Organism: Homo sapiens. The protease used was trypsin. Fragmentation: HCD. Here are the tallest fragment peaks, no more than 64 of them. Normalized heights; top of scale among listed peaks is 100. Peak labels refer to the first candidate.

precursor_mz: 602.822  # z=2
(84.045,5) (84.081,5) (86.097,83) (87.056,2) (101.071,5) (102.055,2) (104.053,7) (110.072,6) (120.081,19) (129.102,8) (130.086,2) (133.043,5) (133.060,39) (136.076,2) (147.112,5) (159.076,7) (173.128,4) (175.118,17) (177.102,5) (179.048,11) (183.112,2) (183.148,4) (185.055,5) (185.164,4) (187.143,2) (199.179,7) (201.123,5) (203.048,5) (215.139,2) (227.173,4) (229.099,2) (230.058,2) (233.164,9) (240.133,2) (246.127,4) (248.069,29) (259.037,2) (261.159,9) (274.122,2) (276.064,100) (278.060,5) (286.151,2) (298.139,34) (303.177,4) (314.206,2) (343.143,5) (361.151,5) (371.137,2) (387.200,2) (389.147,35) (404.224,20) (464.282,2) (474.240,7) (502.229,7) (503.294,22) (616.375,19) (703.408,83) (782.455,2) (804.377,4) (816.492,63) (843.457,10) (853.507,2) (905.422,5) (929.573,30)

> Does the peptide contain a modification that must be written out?
Yes. The peptide carries the following: deamidation on N1 and carbamidomethylation on C2.

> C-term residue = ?
That is arginine (R).

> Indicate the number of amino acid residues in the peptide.
A total of 10 residues.

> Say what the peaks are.
m/z 175.118: y1
m/z 303.177: y2
m/z 404.224: y3
m/z 503.294: y4
m/z 616.375: y5
m/z 703.408: y6
m/z 816.492: y7
m/z 929.573: y8
m/z 276.064: b2
m/z 389.147: b3
m/z 502.229: b4
m/z 286.151: y2-17
m/z 387.200: y3-17
m/z 259.037: b2-17
m/z 371.137: b3-18
m/z 248.069: a2
m/z 361.151: a3
m/z 474.240: a4
m/z 173.128: internal-IS-28
m/z 183.112: internal-IS-18
m/z 199.179: internal-II-28
m/z 201.123: internal-IS
m/z 227.173: internal-II
m/z 246.127: internal-C[Carbamidomethyl]I-28
m/z 274.122: internal-C[Carbamidomethyl]I
m/z 314.206: internal-IIS
m/z 84.045: immonium Q-17
m/z 86.097: immonium L/I
m/z 101.071: immonium Q
m/z 133.043: immonium C(cam)

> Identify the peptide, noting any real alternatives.
* N[Deamidated]C[Carbamidomethyl]IISLVTQR, 0.99

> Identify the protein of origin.
Exosome complex component RRP4 (EXOSC2, Q13868), residues 239 to 248.